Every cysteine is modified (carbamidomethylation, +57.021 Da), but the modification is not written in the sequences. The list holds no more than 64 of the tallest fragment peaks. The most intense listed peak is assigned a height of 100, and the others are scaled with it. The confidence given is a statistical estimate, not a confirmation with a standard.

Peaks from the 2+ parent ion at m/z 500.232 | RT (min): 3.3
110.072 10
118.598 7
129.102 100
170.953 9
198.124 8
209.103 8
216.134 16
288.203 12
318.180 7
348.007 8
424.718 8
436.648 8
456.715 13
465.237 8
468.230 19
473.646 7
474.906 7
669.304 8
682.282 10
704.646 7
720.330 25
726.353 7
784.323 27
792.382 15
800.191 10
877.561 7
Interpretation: SKDGM(+15.99)FGNK
Probability: 99%
Mods: oxidation on M5
Calculated monoisotopic mass: 998.4491 Da
Share of listed intensity explained: 67%
Backbone bonds with an ion: 5 of 8
Ion assignments: [(129.10, "y1-H2O"), (198.12, "b2-H2O"), (216.13, "b2"), (318.18, "y3"), (424.72, "y8-CH4SO^2"), (456.72, "y8^2"), (465.24, "y4"), (468.23, "precursor-CH4SO^2"), (669.30, "y6"), (682.28, "b6"), (720.33, "y7-CH4SO"), (784.32, "y7")]

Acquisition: Organism of origin: Marchantia polymorpha. Sample details: run type: fraction series; material: thallus with rhizoids; pooled conditions: Tak-1, Tak-2, Mpfer-1, Mpmri-1; extract: strong cation exchange fractionation; fraction: SCX fraction 8. Peptides were produced with trypsin as the protease. Mass spectrometer: Q Exactive Plus. Fragmentation method: HCD.